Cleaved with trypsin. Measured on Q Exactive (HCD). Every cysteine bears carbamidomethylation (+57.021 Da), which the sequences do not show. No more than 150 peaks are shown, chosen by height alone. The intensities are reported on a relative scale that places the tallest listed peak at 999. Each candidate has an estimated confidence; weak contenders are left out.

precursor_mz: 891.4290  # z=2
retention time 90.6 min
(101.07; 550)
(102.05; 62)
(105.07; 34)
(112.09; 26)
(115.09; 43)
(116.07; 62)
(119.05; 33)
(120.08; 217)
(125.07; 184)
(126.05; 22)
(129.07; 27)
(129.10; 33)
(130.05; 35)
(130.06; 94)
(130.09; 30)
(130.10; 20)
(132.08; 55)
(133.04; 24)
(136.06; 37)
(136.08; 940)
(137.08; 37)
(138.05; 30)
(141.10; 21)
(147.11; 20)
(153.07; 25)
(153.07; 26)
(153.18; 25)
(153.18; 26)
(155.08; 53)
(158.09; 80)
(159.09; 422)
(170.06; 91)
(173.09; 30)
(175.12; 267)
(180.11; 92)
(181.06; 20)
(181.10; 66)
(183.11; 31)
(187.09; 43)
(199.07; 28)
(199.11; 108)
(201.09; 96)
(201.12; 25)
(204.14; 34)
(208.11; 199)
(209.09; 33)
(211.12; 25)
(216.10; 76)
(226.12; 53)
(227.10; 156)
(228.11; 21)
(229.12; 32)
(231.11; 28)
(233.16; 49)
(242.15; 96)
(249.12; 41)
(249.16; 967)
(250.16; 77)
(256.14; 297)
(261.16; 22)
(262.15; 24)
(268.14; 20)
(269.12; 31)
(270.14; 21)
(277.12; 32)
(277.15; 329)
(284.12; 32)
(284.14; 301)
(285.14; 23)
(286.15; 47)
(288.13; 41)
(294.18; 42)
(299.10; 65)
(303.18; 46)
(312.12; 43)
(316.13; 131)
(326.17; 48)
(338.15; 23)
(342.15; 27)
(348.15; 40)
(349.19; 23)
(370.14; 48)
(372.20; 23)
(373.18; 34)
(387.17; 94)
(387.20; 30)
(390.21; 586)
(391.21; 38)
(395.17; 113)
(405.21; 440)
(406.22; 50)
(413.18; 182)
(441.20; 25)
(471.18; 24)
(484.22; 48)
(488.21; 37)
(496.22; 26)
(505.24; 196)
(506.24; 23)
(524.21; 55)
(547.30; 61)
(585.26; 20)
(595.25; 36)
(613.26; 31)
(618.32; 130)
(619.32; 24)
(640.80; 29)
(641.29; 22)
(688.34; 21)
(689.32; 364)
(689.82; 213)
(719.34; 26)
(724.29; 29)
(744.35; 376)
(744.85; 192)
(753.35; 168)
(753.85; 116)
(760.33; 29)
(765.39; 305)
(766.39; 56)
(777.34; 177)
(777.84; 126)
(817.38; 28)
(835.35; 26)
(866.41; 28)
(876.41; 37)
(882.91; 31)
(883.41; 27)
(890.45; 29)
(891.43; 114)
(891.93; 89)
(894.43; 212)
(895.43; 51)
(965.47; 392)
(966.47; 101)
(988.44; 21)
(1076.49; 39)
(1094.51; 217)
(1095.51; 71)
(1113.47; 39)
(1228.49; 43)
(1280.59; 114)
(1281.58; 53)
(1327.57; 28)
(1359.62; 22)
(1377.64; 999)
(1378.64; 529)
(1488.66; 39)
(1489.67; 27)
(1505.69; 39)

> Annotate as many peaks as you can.
- 1377.64: y11
- 249.16: a2
- 136.08: immonium Y
- 390.21: y3
- 101.07: immonium Q
- 1378.64: y11 13C
- 405.21: b3
- 159.09: immonium W
- 965.47: y8
- 744.35: y12-H2O++
- 689.32: y11++
- 277.15: b2
- 765.39: y6
- 284.14: int(PW)
- 256.14: int(PW-CO)
- 175.12: y1
- 120.08: immonium F
- 1094.51: y9
- 689.82: y11++ 13C
- 894.43: y7
- 505.24: y4
- 744.85: y12-H2O++ 13C
- 413.18: int(PWE)
- 753.35: y12++
- 316.13: int(WE)
- 618.32: y5
- 753.85: y12++ 13C
- 891.43: prec++
- 1280.59: y10
- 395.17: int(PWE-H2O)
- 966.47: y8 13C
- 201.09: int(EA)
- 242.15: int(IQ)
- 387.17: int(WEA)
- 891.93: prec++ 13C
- 158.09: y1-NH3
- 250.16: a2 13C
- 216.10: int(SQ)
- 1095.51: y9 13C
- 102.05: immonium E
- 766.39: y6 13C
- 226.12: int(QP)
- 895.43: y7 13C
- 406.22: b3 13C
- 233.16: int(FI-CO)
- 484.22: int(PWEA)
- 286.15: y2-NH3
- 303.18: y2
- 249.12: int(EF-CO)
- 288.13: int(WE-CO)
- 348.15: int(AEF)
- 1488.66: y12-NH3
- 1505.69: y12
- 1076.49: y9-H2O
- 391.21: y3 13C
- 137.08: immonium Y 13C
- 488.21: y4-NH3
- 876.41: y7-H2O
- 373.18: y3-NH3
- 277.12: int(EF)
- 229.12: int(ID)
- 613.26: int(PWEAE)
- 882.91: prec-NH3++
- 173.09: int(EA-CO)
- 387.20: b3-H2O
- 640.80: y10++
- 760.33: int(PWEAEF)
- 817.38: b6
- 883.41: prec-NH3++ 13C
- 1489.67: y12-NH3 13C
- 112.09: immonium R-NH3
- 201.12: int(ID-CO)
- 619.32: y5 13C
- 372.20: y3-H2O
- 506.24: y4 13C
- 285.14: int(PW) 13C
- 261.16: int(FI)
- 641.29: y10++ 13C
- 688.34: b5

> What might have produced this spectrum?
- YIQPWEAEFIDSQR, probability 99%

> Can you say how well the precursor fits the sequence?
Against the calculated m/z of 891.4283, the error is +0.8 ppm.

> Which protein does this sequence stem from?
Pre-mRNA splicing factor PRP8, putative (A0A5S6PAX0), residues 1387 to 1400; the same sequence is also encoded elsewhere (other genes: 1).